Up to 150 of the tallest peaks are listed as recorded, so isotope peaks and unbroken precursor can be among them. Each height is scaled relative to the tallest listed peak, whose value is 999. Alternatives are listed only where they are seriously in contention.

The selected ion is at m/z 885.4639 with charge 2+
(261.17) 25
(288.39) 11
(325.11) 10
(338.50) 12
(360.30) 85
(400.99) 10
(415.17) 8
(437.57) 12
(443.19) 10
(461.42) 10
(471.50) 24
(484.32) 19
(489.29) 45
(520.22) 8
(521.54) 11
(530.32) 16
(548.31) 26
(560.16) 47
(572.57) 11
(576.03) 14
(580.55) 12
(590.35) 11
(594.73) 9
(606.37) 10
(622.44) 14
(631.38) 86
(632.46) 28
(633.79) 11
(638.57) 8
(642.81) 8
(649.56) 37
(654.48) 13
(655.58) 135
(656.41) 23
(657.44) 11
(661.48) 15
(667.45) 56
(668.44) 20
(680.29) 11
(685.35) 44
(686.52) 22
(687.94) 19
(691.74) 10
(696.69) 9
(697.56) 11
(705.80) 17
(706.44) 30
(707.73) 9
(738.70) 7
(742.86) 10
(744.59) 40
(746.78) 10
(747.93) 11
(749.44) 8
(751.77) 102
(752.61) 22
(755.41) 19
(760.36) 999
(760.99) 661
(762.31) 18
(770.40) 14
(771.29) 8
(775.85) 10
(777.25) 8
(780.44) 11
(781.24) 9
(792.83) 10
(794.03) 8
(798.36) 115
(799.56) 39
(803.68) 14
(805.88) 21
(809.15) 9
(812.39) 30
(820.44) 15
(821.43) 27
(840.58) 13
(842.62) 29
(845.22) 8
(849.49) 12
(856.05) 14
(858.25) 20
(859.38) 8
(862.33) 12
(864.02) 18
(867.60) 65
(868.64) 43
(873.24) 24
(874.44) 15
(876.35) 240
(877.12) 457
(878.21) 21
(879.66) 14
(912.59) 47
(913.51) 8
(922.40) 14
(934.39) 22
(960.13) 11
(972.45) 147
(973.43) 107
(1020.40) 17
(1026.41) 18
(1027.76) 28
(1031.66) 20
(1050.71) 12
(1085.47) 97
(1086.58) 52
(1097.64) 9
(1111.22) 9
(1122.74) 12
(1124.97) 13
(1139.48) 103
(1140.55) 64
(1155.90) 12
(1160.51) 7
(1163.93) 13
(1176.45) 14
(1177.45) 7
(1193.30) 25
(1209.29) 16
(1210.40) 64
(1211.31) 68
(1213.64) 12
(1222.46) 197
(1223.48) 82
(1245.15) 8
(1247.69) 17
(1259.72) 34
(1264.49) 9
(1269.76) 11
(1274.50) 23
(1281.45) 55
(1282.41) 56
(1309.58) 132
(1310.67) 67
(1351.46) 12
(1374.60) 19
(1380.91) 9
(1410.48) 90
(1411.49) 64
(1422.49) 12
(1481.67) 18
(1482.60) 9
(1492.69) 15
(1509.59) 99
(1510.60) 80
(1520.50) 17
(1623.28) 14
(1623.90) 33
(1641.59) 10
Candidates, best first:
1) SYPISHINNIAAEVNK: 0.99
Modifications: none
Elemental formula: C78H124N22O25
Calculated monoisotopic mass: 1768.9108 Da
Precursor mass error: +1.4 ppm
Intensity explained: 55%
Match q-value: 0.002
Protein: Phosphoenolpyruvate carboxykinase (ATP) (pckA, A0A1M6AEM9)
Residues: 329-344
Taxon: Butyrivibrio fibrisolvens
Precursor neutral mass: 1768.913 Da
Interpreted peaks: 760.36 is y14++ | 876.35 is precursor-H2O++ | 1222.46 is y11 | 972.45 is y9 | 655.58 is y12++ | 1309.58 is y12 | 798.36 is b7 | 973.43 is y9 iso1 | 1139.48 is b10 | 751.77 is y14-H2O++ or y14-NH3++ | 1509.59 is b14 | 1085.47 is y10 | 1410.48 is b13 | 631.38 is y6 | 360.30 is y3 | 1223.48 is y11 iso1 | 1510.60 is b14 iso1 | 1310.67 is y12 iso1 | 1140.55 is b10 iso1 | 1210.40 is b11 | 1411.49 is b13 iso1 | 1281.45 is b12 | 1086.58 is y10 iso1 | 560.16 is y5 | 912.59 is b8 | 489.29 is y4 | 685.35 is b6 | 799.56 is b7 iso1 | 1623.90 is b15 | 632.46 is y6 iso1 | 548.31 is b5 | 261.17 is y2 | 686.52 is b6 iso1 | 858.25 is y8 | 913.51 is b8 iso1 | 859.38 is y8 iso1

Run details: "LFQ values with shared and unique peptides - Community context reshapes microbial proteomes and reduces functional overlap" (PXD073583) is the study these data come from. The protein sample was treated with trypsin for digestion. Ion dissociation was performed by CID. MS2 resolution: low (0.5 m/z tolerance).